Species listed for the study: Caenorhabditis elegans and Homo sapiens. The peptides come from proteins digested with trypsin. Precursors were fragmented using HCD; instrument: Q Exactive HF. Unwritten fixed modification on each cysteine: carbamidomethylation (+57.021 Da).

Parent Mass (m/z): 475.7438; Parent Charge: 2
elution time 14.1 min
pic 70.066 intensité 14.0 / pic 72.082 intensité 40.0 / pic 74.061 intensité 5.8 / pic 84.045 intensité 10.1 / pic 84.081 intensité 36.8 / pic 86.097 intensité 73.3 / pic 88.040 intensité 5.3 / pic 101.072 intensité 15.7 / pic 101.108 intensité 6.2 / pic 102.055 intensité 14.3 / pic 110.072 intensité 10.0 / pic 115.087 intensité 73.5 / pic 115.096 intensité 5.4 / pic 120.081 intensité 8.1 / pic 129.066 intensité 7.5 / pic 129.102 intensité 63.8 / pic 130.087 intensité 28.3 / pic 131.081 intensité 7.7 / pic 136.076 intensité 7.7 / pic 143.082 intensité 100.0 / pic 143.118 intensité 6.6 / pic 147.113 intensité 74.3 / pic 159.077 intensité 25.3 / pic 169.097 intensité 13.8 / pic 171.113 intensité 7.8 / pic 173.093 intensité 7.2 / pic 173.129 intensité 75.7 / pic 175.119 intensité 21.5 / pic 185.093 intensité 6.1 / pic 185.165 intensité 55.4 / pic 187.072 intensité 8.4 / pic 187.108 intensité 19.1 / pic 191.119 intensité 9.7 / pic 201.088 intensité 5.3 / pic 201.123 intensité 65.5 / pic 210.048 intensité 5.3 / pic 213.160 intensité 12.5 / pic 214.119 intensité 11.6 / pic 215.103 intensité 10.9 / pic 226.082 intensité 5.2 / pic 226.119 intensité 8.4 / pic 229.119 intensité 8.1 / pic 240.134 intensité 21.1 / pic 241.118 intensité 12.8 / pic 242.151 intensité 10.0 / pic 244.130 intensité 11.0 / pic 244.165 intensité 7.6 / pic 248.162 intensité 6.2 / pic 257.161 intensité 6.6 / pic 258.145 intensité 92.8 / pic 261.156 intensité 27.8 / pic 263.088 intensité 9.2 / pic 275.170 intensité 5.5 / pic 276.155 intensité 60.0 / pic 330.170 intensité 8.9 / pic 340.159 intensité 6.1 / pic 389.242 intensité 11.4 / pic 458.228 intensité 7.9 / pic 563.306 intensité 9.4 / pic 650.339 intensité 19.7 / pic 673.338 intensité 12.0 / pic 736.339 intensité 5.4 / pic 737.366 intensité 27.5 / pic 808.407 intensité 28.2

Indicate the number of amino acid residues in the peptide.
10 amino acid residues.

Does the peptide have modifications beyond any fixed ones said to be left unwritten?
The answer is no.

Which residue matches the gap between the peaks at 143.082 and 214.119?
Delta = 71.037; match: alanine (A) (residue mass 71.037).

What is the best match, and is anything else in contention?
* AAASSSSLEK	99%

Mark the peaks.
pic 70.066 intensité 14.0 n/a / pic 72.082 intensité 40.0 n/a / pic 74.061 intensité 5.8 n/a / pic 84.045 intensité 10.1 imm E-H2O / pic 84.081 intensité 36.8 imm K-NH3 / pic 86.097 intensité 73.3 imm L/I / pic 88.040 intensité 5.3 n/a / pic 101.072 intensité 15.7 n/a / pic 101.108 intensité 6.2 imm K / pic 102.055 intensité 14.3 imm E / pic 110.072 intensité 10.0 n/a / pic 115.087 intensité 73.5 a2 / pic 115.096 intensité 5.4 n/a / pic 120.081 intensité 8.1 n/a / pic 129.066 intensité 7.5 n/a / pic 129.102 intensité 63.8 y1-H2O / pic 130.087 intensité 28.3 y1-NH3 / pic 131.081 intensité 7.7 int(AS-CO) / pic 136.076 intensité 7.7 n/a / pic 143.082 intensité 100.0 b2 / pic 143.118 intensité 6.6 n/a / pic 147.113 intensité 74.3 y1 / pic 159.077 intensité 25.3 int(AS) / pic 169.097 intensité 13.8 n/a / pic 171.113 intensité 7.8 n/a / pic 173.093 intensité 7.2 n/a / pic 173.129 intensité 75.7 int(SL-CO) / pic 175.119 intensité 21.5 n/a / pic 185.093 intensité 6.1 n/a / pic 185.165 intensité 55.4 n/a / pic 187.072 intensité 8.4 n/a / pic 187.108 intensité 19.1 n/a / pic 191.119 intensité 9.7 n/a / pic 201.088 intensité 5.3 n/a / pic 201.123 intensité 65.5 int(SL) / pic 210.048 intensité 5.3 n/a / pic 213.160 intensité 12.5 n/a / pic 214.119 intensité 11.6 b3 / pic 215.103 intensité 10.9 n/a / pic 226.082 intensité 5.2 n/a / pic 226.119 intensité 8.4 n/a / pic 229.119 intensité 8.1 n/a / pic 240.134 intensité 21.1 n/a / pic 241.118 intensité 12.8 n/a / pic 242.151 intensité 10.0 n/a / pic 244.130 intensité 11.0 n/a / pic 244.165 intensité 7.6 n/a / pic 248.162 intensité 6.2 n/a / pic 257.161 intensité 6.6 n/a / pic 258.145 intensité 92.8 y2-H2O / pic 261.156 intensité 27.8 n/a / pic 263.088 intensité 9.2 n/a / pic 275.170 intensité 5.5 n/a / pic 276.155 intensité 60.0 y2 / pic 330.170 intensité 8.9 int(SLE) / pic 340.159 intensité 6.1 n/a / pic 389.242 intensité 11.4 y3 / pic 458.228 intensité 7.9 n/a / pic 563.306 intensité 9.4 y5 / pic 650.339 intensité 19.7 y6 / pic 673.338 intensité 12.0 n/a / pic 736.339 intensité 5.4 n/a / pic 737.366 intensité 27.5 y7 / pic 808.407 intensité 28.2 y8

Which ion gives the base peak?
The identity of the m/z 143.082 peak is b2: the first 2 residues (AA), charge 1+.

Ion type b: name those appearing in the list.
b2 and b3.

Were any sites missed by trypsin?
Missed cleavages: none.